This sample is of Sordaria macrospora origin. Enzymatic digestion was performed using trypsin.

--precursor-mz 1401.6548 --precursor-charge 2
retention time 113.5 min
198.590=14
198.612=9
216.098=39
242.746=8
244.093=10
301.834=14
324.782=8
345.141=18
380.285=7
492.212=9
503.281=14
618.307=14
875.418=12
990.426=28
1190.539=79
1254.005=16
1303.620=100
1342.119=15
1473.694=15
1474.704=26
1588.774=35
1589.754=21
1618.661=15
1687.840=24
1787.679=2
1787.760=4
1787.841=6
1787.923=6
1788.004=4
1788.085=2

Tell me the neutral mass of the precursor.
That works out to 2801.295 Da: (m/z − 1.00728) × 2.

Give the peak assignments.
216.10 b2, 244.09 internal DQ, 345.14 b3, 492.21 b4, 503.28 y4, 618.31 y5, 875.42 y7, 990.43 y8, 1190.54 y10, 1303.62 y11, 1588.77 y14, 1687.84 y15

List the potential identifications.
  NTEFFTEM(ox)VVDAVLSLDQEDLNEK, 90%

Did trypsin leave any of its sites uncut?
There are none.

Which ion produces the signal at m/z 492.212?
The identity of the m/z 492.212 peak is b4: the first 4 residues (NTEF), charge 1+.

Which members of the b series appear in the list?
b2, b3 and b4.

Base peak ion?
It is y11 at m/z 1303.620: the last 11 residues (LSLDQEDLNEK), charge 1+.